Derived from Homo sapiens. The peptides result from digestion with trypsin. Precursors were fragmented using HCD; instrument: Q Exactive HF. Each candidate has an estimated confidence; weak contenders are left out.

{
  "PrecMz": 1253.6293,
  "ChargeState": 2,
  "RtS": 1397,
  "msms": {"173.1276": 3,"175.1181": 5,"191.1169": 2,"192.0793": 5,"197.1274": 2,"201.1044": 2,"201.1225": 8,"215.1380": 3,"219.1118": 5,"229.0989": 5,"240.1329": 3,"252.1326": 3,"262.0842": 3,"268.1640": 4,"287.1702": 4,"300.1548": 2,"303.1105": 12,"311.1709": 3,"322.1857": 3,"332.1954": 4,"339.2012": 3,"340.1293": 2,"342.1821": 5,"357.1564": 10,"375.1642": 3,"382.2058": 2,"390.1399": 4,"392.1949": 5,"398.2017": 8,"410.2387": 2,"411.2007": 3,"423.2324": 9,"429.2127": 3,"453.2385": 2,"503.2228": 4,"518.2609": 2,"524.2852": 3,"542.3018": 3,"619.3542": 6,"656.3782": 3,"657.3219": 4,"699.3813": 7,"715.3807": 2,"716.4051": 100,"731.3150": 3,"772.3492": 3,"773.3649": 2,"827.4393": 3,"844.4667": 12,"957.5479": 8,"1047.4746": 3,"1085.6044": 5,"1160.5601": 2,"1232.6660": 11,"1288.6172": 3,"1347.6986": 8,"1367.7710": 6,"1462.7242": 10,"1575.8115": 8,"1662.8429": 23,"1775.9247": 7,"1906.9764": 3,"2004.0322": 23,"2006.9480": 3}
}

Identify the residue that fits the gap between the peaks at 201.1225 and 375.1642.
The two peaks differ by 174.0417; this matches cysteine (C) with propionamide, residue mass 174.0463.

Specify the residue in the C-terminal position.
Residue: arginine (R).

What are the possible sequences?
LSC(+71.04)QPMLSLDDFQLQPPVTFR
Confidence: 0.90

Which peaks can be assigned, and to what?
175.1181 y1; 322.1857 y2; 423.2324 y3; 619.3542 y5; 716.4051 y6; 844.4667 y7; 957.5479 y8; 1085.6044 y9; 1232.6660 y10; 1347.6986 y11; 1462.7242 y12; 1575.8115 y13; 1662.8429 y14; 1775.9247 y15; 1906.9764 y16; 2004.0322 y17; 201.1225 b2; 375.1642 b3; 503.2228 b4; 731.3150 b6; 699.3813 y6-NH3; 827.4393 y7-NH3; 357.1564 b3-H2O; 173.1276 a2; 197.1274 int PV; 201.1044 int PM-CO; 229.0989 int PM; 262.0842 int SC(+71.04); 303.1105 int C(+71.04)Q; 339.2012 int LQP; 342.1821 int PML; 390.1399 int SC(+71.04)Q; 429.2127 int PMLS; 542.3018 int PMLSL; 657.3219 int PMLSLD